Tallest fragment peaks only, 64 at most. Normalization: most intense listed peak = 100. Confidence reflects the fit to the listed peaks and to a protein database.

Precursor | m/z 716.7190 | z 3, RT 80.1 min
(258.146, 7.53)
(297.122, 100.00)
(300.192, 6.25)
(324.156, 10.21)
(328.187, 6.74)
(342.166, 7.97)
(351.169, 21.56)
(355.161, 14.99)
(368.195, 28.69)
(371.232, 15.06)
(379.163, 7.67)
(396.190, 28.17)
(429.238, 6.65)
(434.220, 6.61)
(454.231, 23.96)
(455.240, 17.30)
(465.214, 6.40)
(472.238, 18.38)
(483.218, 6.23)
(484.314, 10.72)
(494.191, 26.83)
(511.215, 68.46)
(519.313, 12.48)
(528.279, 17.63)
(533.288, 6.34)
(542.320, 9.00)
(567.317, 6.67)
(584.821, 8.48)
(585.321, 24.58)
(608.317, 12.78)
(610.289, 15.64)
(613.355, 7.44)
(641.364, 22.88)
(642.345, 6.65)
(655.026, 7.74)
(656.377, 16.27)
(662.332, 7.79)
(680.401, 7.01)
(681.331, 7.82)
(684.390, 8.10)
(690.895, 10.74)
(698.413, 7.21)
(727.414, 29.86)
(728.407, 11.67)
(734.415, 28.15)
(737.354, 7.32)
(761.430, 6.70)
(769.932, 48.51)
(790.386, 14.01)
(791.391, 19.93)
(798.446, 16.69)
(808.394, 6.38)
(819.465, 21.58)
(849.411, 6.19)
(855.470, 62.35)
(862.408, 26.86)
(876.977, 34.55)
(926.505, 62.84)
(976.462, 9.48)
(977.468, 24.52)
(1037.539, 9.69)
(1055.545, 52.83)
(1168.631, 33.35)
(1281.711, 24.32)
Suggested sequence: (-18.01)-EGQVDVASVLLEAGAAHSLATK [75%]
Precursor neutral mass: 2147.135 Da
Fragment annotation: 297.122 (b3), 511.215 (b5), 926.505 (y10), 855.470 (y9), 1055.545 (y11), 769.932 (y16++), 876.977 (y18++), 1168.631 (y12), 727.414 (y7), 368.195 (a4), 396.190 (b4), 734.415 (y15++), 494.191 (b5-NH3), 1281.711 (y13), 641.364 (y13++), 819.465 (y17++), 528.279 (y11++), 455.240 (y10-NH3++), 798.446 (y8), 656.377 (y6), 610.289 (b6), 371.232 (int. ASVL), 519.313 (y5), 690.895 (y14++), 1037.539 (y11-H2O), 584.821 (y12++), 681.331 (b7), 379.163 (b4-NH3), 258.146 (int. VAS), 761.430 (y16-NH3++), 300.192 (int. SVL), 483.218 (a5), 849.411 (b9-H2O)

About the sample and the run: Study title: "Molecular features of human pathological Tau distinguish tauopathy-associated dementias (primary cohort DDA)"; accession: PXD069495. The specimen is from Homo sapiens. Experimental condition: material: cerebral cortex; clinical group: chronic traumatic encephalopathy; extract: sarkosyl-insoluble fraction. Proteolytic enzyme: trypsin. Recorded on timsTOF Pro.